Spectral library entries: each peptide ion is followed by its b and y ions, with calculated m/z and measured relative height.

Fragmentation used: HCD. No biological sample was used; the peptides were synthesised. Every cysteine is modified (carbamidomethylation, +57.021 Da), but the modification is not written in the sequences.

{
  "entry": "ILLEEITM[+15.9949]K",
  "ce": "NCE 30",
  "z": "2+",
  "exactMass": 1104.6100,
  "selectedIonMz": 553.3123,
  "msms": [[147.113,2,"y1"],[227.175,66,"b2"],[294.148,8,"y2"],[340.259,5,"b3"],[395.196,15,"y3"],[440.228,8,"y7^2"],[469.302,2,"b4"],[496.770,3,"y8^2"],[508.280,10,"y4"],[598.345,2,"b5"],[637.323,22,"y5"],[766.365,43,"y6"],[879.449,100,"y7"],[992.533,21,"y8"]]
}

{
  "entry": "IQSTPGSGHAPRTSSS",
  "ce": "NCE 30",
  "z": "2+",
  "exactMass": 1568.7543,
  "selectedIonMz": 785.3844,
  "msms": [[242.150,50,"b2"],[329.182,12,"b3"],[430.230,6,"b4"],[493.736,2,"y10^2"],[522.247,2,"y11^2"],[570.773,80,"y12^2"],[621.297,18,"y13^2"],[634.315,35,"y6"],[645.831,2,"b13^2"],[664.813,23,"y14^2"],[671.336,1,"b7"],[689.347,2,"b14^2"],[705.353,16,"y7"],[728.842,14,"y15^2"],[732.863,3,"b15^2"],[842.411,8,"y8"],[865.416,7,"b9"],[899.433,10,"y9"],[936.453,10,"b10"],[986.465,5,"y10"],[1043.486,8,"y11"],[1140.539,100,"y12"],[1241.587,8,"y13"],[1328.619,42,"y14"]]
}

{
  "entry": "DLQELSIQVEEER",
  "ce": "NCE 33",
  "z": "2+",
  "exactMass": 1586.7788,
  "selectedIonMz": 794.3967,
  "msms": [[175.119,24,"y1"],[229.118,28,"b2"],[304.162,18,"y2"],[357.177,32,"b3"],[433.204,11,"y3"],[486.219,37,"b4"],[562.247,21,"y4"],[599.304,6,"b5"],[661.315,26,"y5"],[686.336,4,"b6"],[789.374,44,"y6"],[902.458,36,"y7"],[989.490,100,"y8"],[1102.574,49,"y9"],[1231.616,41,"y10"],[1359.675,8,"y11"]]
}

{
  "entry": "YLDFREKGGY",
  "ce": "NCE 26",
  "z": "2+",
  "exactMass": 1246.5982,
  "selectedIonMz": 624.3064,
  "msms": [[277.155,29,"b2"],[392.182,14,"b3"],[428.719,43,"y7^2"],[486.233,29,"y8^2"],[533.769,29,"b9^2"],[542.775,57,"y9^2"],[856.431,29,"y7"],[952.489,29,"b7"],[971.458,100,"y8"],[1084.542,14,"y9"]]
}

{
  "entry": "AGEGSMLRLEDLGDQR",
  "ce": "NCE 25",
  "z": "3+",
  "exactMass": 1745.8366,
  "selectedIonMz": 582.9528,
  "msms": [[129.066,15,"b2"],[258.108,12,"b3"],[294.659,2,"y5^2"],[303.178,17,"y2"],[315.130,4,"b4"],[352.172,1,"y6^2"],[401.697,3,"b8^2"],[402.162,2,"b5"],[418.204,2,"y3"],[475.226,19,"y4"],[522.761,4,"b10^2"],[533.202,1,"b6"],[551.286,11,"y9^2"],[580.274,6,"b11^2"],[588.310,9,"y5"],[607.828,18,"y10^2"],[636.816,2,"b12^2"],[673.348,21,"y11^2"],[703.337,11,"y6"],[716.864,25,"y12^2"],[722.840,2,"b14^2"],[745.375,100,"y13^2"],[802.388,2,"b8"],[809.896,29,"y14^2"],[832.380,3,"y7"],[838.407,32,"y15^2"],[945.464,2,"y8"],[1159.541,1,"b11"]]
}

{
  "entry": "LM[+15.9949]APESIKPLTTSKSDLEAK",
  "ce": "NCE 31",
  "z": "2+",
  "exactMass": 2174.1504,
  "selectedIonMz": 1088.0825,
  "msms": [[147.113,4,"y1"],[218.150,17,"y2"],[261.127,37,"b2"],[332.164,30,"b3"],[347.193,11,"y3"],[460.277,20,"y4"],[558.259,7,"b5"],[575.304,7,"y5"],[645.291,9,"b6"],[662.336,17,"y6"],[709.398,7,"y13^2"],[758.375,13,"b7"],[790.430,4,"y7"],[858.448,7,"b16^2"],[877.463,9,"y8"],[886.470,2,"b8"],[914.990,2,"b17^2"],[922.504,48,"y17^2"],[958.023,28,"y18^2"],[978.510,7,"y9"],[979.511,11,"b18^2"],[983.523,4,"b9"],[1015.030,4,"b19^2"],[1031.540,4,"y19^2"],[1079.558,24,"y10"],[1192.642,4,"y11"],[1289.695,100,"y12"],[1417.790,33,"y13"],[1513.829,4,"b14"],[1530.874,7,"y14"],[1617.906,7,"y15"],[1715.888,4,"b16"],[1746.948,2,"y16"],[1844.001,7,"y17"],[1915.038,4,"y18"]]
}

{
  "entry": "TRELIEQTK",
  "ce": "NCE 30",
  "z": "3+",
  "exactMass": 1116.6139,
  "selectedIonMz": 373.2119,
  "msms": [[147.113,13,"y1"],[194.103,3,"b3^2"],[248.160,26,"y2"],[258.156,11,"b2"],[376.219,7,"y3"],[387.199,57,"b3"],[500.283,100,"b4"],[505.262,44,"y4"],[613.367,11,"b5"],[618.346,10,"y5"],[742.409,2,"b6"]]
}

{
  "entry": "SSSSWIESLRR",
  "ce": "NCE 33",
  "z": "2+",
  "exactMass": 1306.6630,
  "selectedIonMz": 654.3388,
  "msms": [[175.071,27,"b2"],[175.119,100,"y1"],[262.103,4,"b3"],[330.693,4,"y5^2"],[331.220,2,"y2"],[349.135,11,"b4"],[387.235,8,"y6^2"],[444.304,2,"y3"],[480.275,21,"y7^2"],[523.791,21,"y8^2"],[531.336,38,"y4"],[535.215,11,"b5"],[567.307,30,"y9^2"],[610.823,13,"y10^2"],[648.299,6,"b6"],[660.379,25,"y5"],[773.463,24,"y6"],[777.341,3,"b7"],[959.542,9,"y7"],[977.457,2,"b9"],[1046.574,5,"y8"],[1133.559,33,"b10"]]
}

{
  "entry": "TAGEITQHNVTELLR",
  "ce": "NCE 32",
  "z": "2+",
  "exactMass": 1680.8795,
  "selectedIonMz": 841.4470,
  "msms": [[173.092,17,"b2"],[175.119,25,"y1"],[230.114,19,"b3"],[288.203,6,"y2"],[359.156,50,"b4"],[401.287,15,"y3"],[472.240,13,"b5"],[491.277,23,"y8^2"],[530.330,8,"y4"],[573.288,4,"b6"],[605.831,17,"y10^2"],[631.377,28,"y5"],[662.373,28,"y11^2"],[701.346,4,"b7"],[726.894,8,"y12^2"],[730.446,21,"y6"],[755.405,37,"y13^2"],[790.923,13,"y14^2"],[838.405,8,"b8"],[844.489,55,"y7"],[952.448,6,"b9"],[981.548,100,"y8"],[1051.517,6,"b10"],[1109.606,43,"y9"],[1152.564,3,"b11"],[1210.654,86,"y10"],[1281.607,4,"b12"],[1323.738,23,"y11"],[1394.691,4,"b13"],[1509.802,8,"y13"]]
}

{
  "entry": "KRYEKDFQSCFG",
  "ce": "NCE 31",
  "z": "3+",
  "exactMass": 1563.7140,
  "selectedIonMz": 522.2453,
  "msms": [[223.108,44,"y2"],[285.203,3,"b2"],[383.138,3,"y3"],[410.719,5,"b6^2"],[484.253,6,"b7^2"],[548.283,29,"b8^2"],[577.309,10,"b4"],[591.799,48,"b9^2"],[671.814,100,"b10^2"],[705.404,4,"b5"],[745.348,10,"b11^2"],[820.431,6,"b6"],[967.500,6,"b7"],[1095.558,7,"b8"]]
}

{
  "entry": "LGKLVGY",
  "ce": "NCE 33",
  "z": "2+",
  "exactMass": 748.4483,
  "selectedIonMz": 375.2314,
  "msms": [[171.113,4,"b2"],[182.081,78,"y1"],[239.103,38,"y2"],[299.208,50,"b3"],[338.171,10,"y3"],[412.292,29,"b4"],[451.255,11,"y4"],[511.360,9,"b5"],[568.382,14,"b6"],[579.350,16,"y5"],[636.372,100,"y6"]]
}

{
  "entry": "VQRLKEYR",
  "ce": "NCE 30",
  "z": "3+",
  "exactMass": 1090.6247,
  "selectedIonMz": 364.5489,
  "msms": [[175.119,12,"y1"],[228.134,1,"b2"],[338.182,27,"y2"],[384.235,3,"b3"],[432.756,15,"y6^2"],[467.225,13,"y3"],[496.785,100,"y7^2"],[595.320,5,"y4"],[625.414,1,"b5"],[708.404,4,"y5"]]
}

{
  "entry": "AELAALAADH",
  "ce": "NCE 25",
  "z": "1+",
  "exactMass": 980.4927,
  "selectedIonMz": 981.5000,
  "msms": [[156.077,16,"y1"],[201.087,2,"b2"],[271.104,19,"y2"],[314.171,11,"b3"],[342.141,59,"y3"],[385.208,20,"b4"],[413.178,100,"y4"],[456.245,56,"b5"],[526.262,52,"y5"],[569.329,69,"b6"],[597.299,37,"y6"],[640.366,81,"b7"],[668.336,19,"y7"],[711.404,53,"b8"],[781.420,27,"y8"],[826.430,56,"b9"]]
}

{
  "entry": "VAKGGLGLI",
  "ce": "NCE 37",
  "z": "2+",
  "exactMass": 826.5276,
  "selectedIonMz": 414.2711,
  "msms": [[132.102,100,"y1"],[171.113,15,"b2"],[245.186,9,"y2"],[299.208,5,"b3"],[356.229,24,"b4"],[413.251,49,"b5"],[526.335,27,"b6"],[583.356,29,"b7"],[657.429,6,"y7"],[696.440,5,"b8"],[728.466,4,"y8"]]
}